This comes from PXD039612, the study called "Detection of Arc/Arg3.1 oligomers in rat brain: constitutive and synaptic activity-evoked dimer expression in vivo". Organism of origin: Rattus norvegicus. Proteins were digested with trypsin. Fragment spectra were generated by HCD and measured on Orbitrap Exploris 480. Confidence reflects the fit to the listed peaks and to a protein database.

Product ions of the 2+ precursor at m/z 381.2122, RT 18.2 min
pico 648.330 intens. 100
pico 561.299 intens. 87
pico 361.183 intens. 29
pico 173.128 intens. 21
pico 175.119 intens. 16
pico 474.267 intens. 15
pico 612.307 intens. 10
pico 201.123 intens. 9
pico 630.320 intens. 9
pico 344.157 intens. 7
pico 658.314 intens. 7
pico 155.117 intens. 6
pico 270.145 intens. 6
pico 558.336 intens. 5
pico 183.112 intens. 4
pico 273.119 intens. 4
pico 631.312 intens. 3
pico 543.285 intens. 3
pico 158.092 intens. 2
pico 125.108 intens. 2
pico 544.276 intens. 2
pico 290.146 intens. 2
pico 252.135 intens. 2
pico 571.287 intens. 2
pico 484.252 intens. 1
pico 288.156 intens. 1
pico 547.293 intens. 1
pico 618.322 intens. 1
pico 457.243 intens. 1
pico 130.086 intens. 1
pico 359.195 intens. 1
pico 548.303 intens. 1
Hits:
1. LSSIADR	99%
Modified residues: none
Molecular formula: C31H56N10O12
Theoretical neutral mass: 760.4079 Da
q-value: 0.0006
Protein: Sorting and assembly machinery component 50 homolog (Samm50, Q6AXV4)
Protein positions: 330-336
Protein's organism: Rattus norvegicus
Matched peaks: 175.119 is y1, 290.146 is y2, 361.183 is y3, 474.267 is y4, 561.299 is y5, 648.330 is y6, 201.123 is b2, 288.156 is b3, 158.092 is y1-NH3, 273.119 is y2-NH3, 344.157 is y3-NH3, 457.243 is y4-NH3, 543.285 is y5-H2O, 544.276 is y5-NH3, 630.320 is y6-H2O, 183.112 is b2-H2O, 270.145 is b3-H2O, 173.128 is a2, 359.195 is int SSIA